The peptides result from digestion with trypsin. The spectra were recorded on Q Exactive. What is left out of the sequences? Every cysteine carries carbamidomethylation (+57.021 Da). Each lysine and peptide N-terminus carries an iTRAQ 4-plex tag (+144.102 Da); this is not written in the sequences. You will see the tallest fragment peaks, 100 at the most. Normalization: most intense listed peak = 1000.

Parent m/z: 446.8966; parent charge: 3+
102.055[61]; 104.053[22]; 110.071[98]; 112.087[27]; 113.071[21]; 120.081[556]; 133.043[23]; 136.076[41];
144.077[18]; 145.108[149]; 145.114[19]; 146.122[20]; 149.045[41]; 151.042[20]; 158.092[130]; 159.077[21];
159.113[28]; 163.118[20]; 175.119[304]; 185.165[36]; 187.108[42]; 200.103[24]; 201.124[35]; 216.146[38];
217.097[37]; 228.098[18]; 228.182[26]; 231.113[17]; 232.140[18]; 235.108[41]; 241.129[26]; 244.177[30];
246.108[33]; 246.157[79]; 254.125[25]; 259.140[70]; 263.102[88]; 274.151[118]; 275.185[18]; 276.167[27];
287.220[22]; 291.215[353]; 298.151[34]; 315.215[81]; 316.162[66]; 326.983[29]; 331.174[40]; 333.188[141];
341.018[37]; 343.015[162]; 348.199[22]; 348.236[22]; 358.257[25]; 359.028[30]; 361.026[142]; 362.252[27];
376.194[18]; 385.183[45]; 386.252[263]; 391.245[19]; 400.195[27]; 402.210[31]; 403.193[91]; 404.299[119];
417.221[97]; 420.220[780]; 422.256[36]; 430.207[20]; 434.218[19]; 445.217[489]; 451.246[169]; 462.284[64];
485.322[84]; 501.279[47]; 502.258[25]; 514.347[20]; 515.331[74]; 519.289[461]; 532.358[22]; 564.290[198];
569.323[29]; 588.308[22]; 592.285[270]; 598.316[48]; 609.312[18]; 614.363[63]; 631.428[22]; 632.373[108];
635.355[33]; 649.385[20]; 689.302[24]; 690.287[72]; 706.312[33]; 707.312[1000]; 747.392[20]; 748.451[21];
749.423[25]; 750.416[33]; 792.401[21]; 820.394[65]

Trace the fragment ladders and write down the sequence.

Precursor m/z 446.8966 at 3+ works out to 1337.668 Da neutral mass.

y series | from C-terminus | start H2O + H+ (19.018):
y1 175.119: +156.101 = R
y2 276.167: +101.048 = T
y3 333.188: +57.021 = G
y4 420.220: +87.032 = S
y5 519.289: +99.069 = V
y6 632.373: +113.084 = L/I
MH+ - last y ion: 706.30 = a stretch that the mass alone does not identify

b ions, from the N-terminus, starting at a proton (1.007):
b1 274.151: +273.144 = E with the terminal +144.10
b2 331.174: +57.023 = G
b3 445.217: +114.043 = N
b4 592.285: +147.068 = F
b5 707.312: +115.027 = D
b6 820.394: +113.082 = L/I

With a calculated mass of 1337.670 Da, EGNFDIVSGTR is the matched peptide. The masses do not tell L from I, so that choice is not read from the ladders.

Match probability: 0.99
Matched peaks: 102.055 [immonium E]; 112.087 [immonium R-NH3]; 120.081 [immonium F]; 145.108 [tag ion]; 158.092 [y1-NH3+]; 159.077 [int. GT]; 159.113 [int. VS-CO]; 175.119 [y1+]; 187.108 [int. VS]; 228.098 [int. SGT-H2O]; 235.108 [int. FD-CO]; 246.108 [int. SGT]; 246.157 [a1+]; 259.140 [y2-NH3+]; 263.102 [int. FD]; 274.151 [b1+]; 276.167 [y2+]; 316.162 [y3-NH3+]; 331.174 [b2+]; 333.188 [y3+]; 402.210 [y4-H2O+]; 403.193 [y4-NH3+]; 417.221 [a3+]; 420.220 [y4+]; 445.217 [b3+]; 501.279 [y5-H2O+]; 502.258 [y5-NH3+]; 519.289 [y5+]; 564.290 [a4+]; 592.285 [b4+]; 614.363 [y6-H2O+]; 632.373 [y6+]; 689.302 [b5-H2O+]; 690.287 [b5-NH3+]; 707.312 [b5+]; 792.401 [a6+]; 820.394 [b6+]